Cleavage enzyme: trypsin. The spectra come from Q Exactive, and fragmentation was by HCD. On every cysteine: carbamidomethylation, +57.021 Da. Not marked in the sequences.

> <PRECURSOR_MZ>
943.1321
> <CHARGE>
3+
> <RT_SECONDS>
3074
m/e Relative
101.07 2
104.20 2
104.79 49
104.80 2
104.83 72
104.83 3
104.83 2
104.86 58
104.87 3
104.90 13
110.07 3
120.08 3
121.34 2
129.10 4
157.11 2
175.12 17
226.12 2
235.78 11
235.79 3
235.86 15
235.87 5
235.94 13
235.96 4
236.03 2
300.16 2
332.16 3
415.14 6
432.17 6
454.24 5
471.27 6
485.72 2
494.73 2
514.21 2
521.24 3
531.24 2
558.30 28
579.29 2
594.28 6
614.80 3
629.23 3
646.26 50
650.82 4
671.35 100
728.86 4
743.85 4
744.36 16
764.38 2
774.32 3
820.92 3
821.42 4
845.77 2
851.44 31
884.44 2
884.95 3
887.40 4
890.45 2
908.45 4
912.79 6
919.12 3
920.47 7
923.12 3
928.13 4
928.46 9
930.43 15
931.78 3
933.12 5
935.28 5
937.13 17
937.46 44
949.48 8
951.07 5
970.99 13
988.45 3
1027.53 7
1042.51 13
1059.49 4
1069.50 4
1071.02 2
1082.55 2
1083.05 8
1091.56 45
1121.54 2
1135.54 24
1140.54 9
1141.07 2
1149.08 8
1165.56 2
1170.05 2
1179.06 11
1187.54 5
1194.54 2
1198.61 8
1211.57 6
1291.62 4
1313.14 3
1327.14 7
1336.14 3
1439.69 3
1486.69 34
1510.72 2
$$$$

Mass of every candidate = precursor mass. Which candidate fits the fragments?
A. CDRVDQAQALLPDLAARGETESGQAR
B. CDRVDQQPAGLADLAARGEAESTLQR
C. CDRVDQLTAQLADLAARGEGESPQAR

Answer: C
b and y ions matched: 11 for A, 10 for B and 38 for C.

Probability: 99%
Labelled peaks: 101.07 -> imm(Q), 157.11 -> y1-H2O+, 175.12 -> y1+, 226.12 -> internal PQ, 300.16 -> internal LAD, 415.14 -> b3-NH3+, 432.17 -> b3+, 454.24 -> y4-NH3+, 471.27 -> y4+, 485.72 -> b8-H2O++, 494.73 -> b8++, 514.21 -> b4-NH3+, 521.24 -> b9-H2O++, 531.24 -> b4+, 558.30 -> y5+, 579.29 -> y11++, 594.28 -> b10++, 614.80 -> y12++, 629.23 -> b5-NH3+, 646.26 -> b5+, 650.82 -> b11++, 671.35 -> y13++, 728.86 -> y14++, 743.85 -> b13++, 744.36 -> y7+, 764.38 -> y15++, 774.32 -> b6+, 820.92 -> y16++, 821.42 -> y16++ M+1, 851.44 -> y24+++, 884.95 -> y17++, 887.40 -> b7+, 920.47 -> y18++, 930.43 -> y9+, 937.13 -> precursor-H2O+++, 937.46 -> precursor-NH3+++, 949.48 -> b17++, 970.99 -> y19++, 988.45 -> b8+, 1027.53 -> y20++, 1042.51 -> b19++, 1059.49 -> b9+, 1069.50 -> y10-NH3+, 1071.02 -> b20++, 1082.55 -> y21-H2O++, 1083.05 -> y21-NH3++, 1091.56 -> y21++, 1135.54 -> b21++, 1140.54 -> y11-NH3+, 1149.08 -> y22++, 1170.05 -> b22-H2O++, 1179.06 -> b22++, 1187.54 -> b10+, 1198.61 -> y23++, 1211.57 -> y12-NH3+, 1291.62 -> b24++, 1327.14 -> b25++, 1439.69 -> y14-NH3+, 1486.69 -> b13+, 1510.72 -> y15-NH3+